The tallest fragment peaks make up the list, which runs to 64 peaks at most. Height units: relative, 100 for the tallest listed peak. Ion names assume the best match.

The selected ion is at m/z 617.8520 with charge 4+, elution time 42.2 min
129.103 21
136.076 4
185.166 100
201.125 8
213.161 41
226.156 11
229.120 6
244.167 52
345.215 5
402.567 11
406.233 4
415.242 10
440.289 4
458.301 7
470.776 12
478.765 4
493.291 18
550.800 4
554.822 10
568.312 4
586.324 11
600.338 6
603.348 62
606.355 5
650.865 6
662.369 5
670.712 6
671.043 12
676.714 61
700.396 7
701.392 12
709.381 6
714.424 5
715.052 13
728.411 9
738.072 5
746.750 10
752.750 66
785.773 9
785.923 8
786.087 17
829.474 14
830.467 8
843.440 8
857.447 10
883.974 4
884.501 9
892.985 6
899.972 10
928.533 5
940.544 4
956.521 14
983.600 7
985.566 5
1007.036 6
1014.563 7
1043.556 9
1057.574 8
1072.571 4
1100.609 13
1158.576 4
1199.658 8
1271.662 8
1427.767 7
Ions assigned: 129.103 is y1-H2O, 185.166 is a2, 201.125 is int. VT, 213.161 is b2, 226.156 is y2-H2O, 229.120 is int. ID, 244.167 is y2, 345.215 is y3, 406.233 is y7-H2O^2, 415.242 is y7^2, 440.289 is y4-H2O, 458.301 is y4, 478.765 is b8^2, 493.291 is y9^2, 550.800 is y10^2, 600.338 is y11^2, 650.865 is y12^2, 671.043 is b18^3, 676.714 is y18^3, 700.396 is y13^2, 701.392 is y6, 715.052 is y19^3, 728.411 is int. PDRFLV, 752.750 is y20^3, 785.773 is y21^3, 829.474 is y7, 830.467 is y15^2, 884.501 is b16^2, 928.533 is y8, 956.521 is b8, 985.566 is y9, 1014.563 is y18^2, 1100.609 is y10, 1199.658 is y11
First choice: LVIDPDRFLVTVDGVKQDLTPK (99%)
Molecular formula: C112H186N28O34
Error: +4.2 ppm
Bonds covered: 17 of 21
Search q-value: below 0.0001
Source protein: Stage 0 sporulation protein A homolog (SAMN02745219_00660, A0A1M6CG43)
Residues: 143-164
Order not fixed by the main ion series: P5-R7, Q17-D18, P21-K22

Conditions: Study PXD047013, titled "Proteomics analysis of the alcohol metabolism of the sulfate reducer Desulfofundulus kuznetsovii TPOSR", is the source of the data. Organism of origin: Desulfofundulus sp. TPOSR. Sample conditions: strain: TPOSR (DSM 110707); genome: GCF_011393055.1; material: cells; treatment: lactate (20 mM) as electron donor; time: mid-exponential phase. Digest: trypsin. Instrument: Orbitrap Exploris 480, HCD.